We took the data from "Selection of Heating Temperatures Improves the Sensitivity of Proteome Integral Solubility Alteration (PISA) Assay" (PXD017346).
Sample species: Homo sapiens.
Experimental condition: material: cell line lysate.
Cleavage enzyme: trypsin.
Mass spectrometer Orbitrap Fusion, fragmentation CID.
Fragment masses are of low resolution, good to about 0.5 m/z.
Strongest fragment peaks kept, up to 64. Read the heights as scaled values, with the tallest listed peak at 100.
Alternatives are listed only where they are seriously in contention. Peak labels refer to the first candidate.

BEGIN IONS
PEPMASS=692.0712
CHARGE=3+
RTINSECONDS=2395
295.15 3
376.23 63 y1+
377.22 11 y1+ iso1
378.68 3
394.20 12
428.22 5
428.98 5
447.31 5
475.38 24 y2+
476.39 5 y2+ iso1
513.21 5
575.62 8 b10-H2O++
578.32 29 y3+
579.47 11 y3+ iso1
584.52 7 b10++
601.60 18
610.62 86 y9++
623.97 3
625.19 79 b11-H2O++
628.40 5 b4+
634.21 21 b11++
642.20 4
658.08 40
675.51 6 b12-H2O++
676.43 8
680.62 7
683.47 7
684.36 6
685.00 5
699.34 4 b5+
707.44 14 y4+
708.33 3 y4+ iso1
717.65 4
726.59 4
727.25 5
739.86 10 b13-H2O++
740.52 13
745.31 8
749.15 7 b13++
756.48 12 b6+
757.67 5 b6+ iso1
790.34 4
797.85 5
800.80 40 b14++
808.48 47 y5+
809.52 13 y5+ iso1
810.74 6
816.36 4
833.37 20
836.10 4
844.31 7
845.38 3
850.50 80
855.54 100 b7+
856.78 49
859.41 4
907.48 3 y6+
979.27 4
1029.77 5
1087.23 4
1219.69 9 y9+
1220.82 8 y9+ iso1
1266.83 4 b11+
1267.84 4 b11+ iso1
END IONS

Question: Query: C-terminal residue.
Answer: Lysine, K.

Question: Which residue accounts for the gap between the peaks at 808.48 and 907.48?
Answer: Gap: 99.00 | Match: valine (V) | Residue mass: 99.07

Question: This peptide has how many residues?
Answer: The peptide is 16 residues long.

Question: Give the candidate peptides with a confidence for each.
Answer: (tmt)-AITIAGVPQSVTECVK(tmt) - 99%

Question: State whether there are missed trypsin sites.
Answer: Missed cleavages: none.

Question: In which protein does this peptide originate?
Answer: Poly(rC)-binding protein 1 (PCBP1, Q15365), residues 145 to 160.

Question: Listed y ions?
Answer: y1, y2, y3, y4, y5, y6 and y9.